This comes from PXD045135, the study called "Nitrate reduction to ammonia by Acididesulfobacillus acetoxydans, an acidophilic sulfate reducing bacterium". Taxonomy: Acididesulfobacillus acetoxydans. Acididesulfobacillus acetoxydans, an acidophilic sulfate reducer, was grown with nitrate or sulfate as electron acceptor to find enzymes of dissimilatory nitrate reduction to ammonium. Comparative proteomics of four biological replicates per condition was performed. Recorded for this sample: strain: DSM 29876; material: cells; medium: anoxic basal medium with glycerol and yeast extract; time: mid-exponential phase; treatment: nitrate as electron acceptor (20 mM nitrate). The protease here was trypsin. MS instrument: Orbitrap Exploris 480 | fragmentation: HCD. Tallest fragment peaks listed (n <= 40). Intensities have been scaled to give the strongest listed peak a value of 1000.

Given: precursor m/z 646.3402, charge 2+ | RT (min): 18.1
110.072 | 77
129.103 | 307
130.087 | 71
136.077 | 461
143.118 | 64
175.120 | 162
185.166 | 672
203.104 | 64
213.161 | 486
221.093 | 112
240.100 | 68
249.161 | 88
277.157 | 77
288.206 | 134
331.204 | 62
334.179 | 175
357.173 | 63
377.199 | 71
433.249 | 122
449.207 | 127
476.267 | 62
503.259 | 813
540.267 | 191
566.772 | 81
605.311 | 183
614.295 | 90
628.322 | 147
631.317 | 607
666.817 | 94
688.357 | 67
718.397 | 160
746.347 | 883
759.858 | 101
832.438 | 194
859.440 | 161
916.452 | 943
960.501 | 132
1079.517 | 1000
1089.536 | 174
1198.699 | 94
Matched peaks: y_1 = 175.12, y_5 = 503.26, y_6 = 631.32, y_7 = 746.35, y_9 = 916.45, y_10 = 1079.52, y_10++ = 540.27, b_2 = 213.16, b_4 = 433.25, y_6-NH3 = 614.30, a_2 = 185.17, int. YG = 221.09, int. LY-CO = 249.16, int. LY = 277.16, int. LYG = 334.18, int. YGID = 449.21, imm Y = 136.08
Ranking:
1. VLYGIDQPSSGR (prob. 99%)
Modifications: none
Molecular formula: C56H90N16O19
Error: +7.0 ppm
Bond coverage: 7 of 11
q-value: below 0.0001
From protein: ABC transporter (DEACI_0957, A0A8S0XW73)
Protein positions: 299-310
Observed mass: 1290.666 Da
Order not shown by the fragments: V1-L2, P8-G11
Probably mixed in: TTEQNLEVMAR [z=2] - b_2 = 203.10, y_3 = 377.20, y_4 = 476.27, y_5 = 605.31, y_6 = 718.40, y_7 = 832.44, y_8 = 960.50, y_9 = 1089.54